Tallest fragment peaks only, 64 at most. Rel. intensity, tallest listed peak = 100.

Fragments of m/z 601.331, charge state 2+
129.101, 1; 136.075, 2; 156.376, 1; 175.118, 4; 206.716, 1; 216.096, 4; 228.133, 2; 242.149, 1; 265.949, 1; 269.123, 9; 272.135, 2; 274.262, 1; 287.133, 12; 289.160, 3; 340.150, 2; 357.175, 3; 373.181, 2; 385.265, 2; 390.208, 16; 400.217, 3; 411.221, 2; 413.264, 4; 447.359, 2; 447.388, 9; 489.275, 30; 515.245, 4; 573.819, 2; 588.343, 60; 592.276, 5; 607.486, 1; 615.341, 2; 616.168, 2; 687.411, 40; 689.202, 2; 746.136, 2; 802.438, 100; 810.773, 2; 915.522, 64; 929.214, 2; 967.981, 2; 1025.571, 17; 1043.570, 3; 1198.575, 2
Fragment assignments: 802.438 is y7, 915.522 is y8, 588.343 is y5, 687.411 is y6, 489.275 is y4, 1025.571 is y9-H2O, 390.208 is y3, 287.133 is b3, 269.123 is b3-H2O, 175.118 is y1, 515.245 is b5, 216.096 is internal SQ, 1043.570 is y9, 357.175 is internal QLD, 400.217 is b4, 289.160 is y2, 373.181 is y3-NH3, 272.135 is y2-NH3, 242.149 is internal QL
Rank 1: ASQLDVVVTNR
Est. probability: 99%
PTMs: none
Explained intensity: 88%
Bonds covered: 9 of 10
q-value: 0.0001
From protein: Large ribosomal subunit protein eL32z (RPL32A, P49211)
Protein positions: 113-123
Species: Arabidopsis thaliana
Measured neutral mass: 1200.647 Da
Order taken from the database: A1-S2

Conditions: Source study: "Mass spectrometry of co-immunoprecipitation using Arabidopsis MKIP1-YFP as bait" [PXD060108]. The origin of the sample is Arabidopsis thaliana. Co-immunoprecipitation with anti-YFP beads coupled to shotgun proteomics was used to identify proteins bound to the plastid protein MKIP1 in Arabidopsis lines expressing MKIP1-YFP, with untransformed wild-type (Col-0) plants as controls. Three independent experiments with multiple replicate plants were analysed separately. The sample: strain: Col-0; extract: anti-YFP co-immunoprecipitate. Proteins were subjected to digestion with trypsin. Measurements were performed with Q Exactive as the instrument. The software merged each recognised isotope cluster into one peak at charge 1.